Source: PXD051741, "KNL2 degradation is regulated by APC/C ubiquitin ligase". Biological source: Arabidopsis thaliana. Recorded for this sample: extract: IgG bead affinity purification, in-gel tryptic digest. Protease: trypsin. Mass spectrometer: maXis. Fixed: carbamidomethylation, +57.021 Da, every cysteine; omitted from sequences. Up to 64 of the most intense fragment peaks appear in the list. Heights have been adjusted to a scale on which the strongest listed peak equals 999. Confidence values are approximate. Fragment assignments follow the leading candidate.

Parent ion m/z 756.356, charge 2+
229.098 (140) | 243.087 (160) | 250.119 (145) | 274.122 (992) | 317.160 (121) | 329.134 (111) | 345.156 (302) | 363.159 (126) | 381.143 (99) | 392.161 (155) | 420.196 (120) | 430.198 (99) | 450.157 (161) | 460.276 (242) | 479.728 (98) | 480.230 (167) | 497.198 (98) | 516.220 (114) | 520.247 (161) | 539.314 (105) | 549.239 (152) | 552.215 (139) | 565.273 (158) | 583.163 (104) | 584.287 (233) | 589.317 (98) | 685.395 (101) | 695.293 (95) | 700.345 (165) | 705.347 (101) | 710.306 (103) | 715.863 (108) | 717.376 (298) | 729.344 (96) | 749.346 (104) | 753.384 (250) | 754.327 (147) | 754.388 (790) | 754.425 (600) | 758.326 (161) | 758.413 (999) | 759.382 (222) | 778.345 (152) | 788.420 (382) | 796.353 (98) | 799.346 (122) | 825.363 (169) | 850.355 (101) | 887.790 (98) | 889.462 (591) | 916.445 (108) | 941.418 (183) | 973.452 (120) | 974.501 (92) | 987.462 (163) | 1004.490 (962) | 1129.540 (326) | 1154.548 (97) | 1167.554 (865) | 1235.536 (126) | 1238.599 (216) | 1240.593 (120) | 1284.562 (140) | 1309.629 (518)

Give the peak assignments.
460.28: y4+
589.32: y5+
717.38: y6+
788.42: y7+
889.46: y8+
1004.49: y9+
1167.55: y10+
584.29: y10++
1238.60: y11+
1309.63: y12+
274.12: b3+
345.16: b4+
700.35: y6-NH3+
987.46: y9-NH3+

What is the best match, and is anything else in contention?
AMAAYDTAQEALEK
Assignment confidence: 99%

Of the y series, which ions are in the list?
y4, y5, y6, y7, y8, y9, y10, y11 and y12.

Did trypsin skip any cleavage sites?
It has none.

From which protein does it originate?
Uncharacterized protein (Q9LV86), residues 409 to 422 (not unique: other genes encoding it, 4).

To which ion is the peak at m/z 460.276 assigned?
m/z 460.276 is labelled y4+, which refers to the last 4 residues (ALEK), charge 1+.